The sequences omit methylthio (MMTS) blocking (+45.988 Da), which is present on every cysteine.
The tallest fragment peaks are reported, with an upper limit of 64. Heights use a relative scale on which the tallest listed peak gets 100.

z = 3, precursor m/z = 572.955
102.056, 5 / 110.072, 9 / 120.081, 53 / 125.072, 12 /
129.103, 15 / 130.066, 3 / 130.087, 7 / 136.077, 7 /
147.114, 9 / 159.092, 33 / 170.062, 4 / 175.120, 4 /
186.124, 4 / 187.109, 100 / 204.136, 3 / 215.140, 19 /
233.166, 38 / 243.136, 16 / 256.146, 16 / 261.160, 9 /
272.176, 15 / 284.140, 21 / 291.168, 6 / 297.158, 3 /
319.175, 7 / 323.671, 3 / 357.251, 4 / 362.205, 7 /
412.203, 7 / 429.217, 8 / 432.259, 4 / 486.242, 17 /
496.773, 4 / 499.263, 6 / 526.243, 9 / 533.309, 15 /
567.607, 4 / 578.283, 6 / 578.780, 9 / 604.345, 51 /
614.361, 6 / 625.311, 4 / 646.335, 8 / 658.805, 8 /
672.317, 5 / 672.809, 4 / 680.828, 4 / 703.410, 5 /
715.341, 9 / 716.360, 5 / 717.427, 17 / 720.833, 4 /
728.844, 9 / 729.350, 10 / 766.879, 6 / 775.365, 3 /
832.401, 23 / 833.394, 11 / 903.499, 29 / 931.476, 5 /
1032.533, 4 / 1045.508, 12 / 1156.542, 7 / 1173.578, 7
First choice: LFPWQNVGEFHASGK
Certainty: secure
Chemical formula: C81H113N21O21
Calculated mass: 1715.8420 Da
Share of listed intensity explained: 62%
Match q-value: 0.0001
Protein: Tricalbin-3 (TCB3, Q03640)
Peak labels:
- 147.114: y1
- 204.136: y2
- 291.168: y3
- 362.205: y4
- 499.263: y5
- 646.335: y6
- 323.671: y6(2+)
- 775.365: y7
- 832.401: y8
- 931.476: y9
- 1045.508: y10
- 1173.578: y11
- 728.844: y13(2+)
- 486.242: y13(3+)
- 261.160: b2
- 129.103: y1-H2O
- 130.087: y1-NH3
- 186.124: y2-H2O
- 187.109: y2-NH3
- 1156.542: y11-NH3
- 578.283: y11-H2O(2+)
- 578.780: y11-NH3(2+)
- 233.166: a2
- 256.146: int PW-CO
- 284.140: int PW
- 412.203: int PWQ
- 526.243: int PWQN
- 625.311: int PWQNV
- 102.056: imm E
- 110.072: imm H
- 120.081: imm F
- 159.092: imm W
- 729.350: y13(2+) 13C

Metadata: The sample derives from Saccharomyces cerevisiae. The sample: material: mitochondria; method: Orbitrap Exploris 480, DDA positive mode. Enzymatic digestion was performed using trypsin.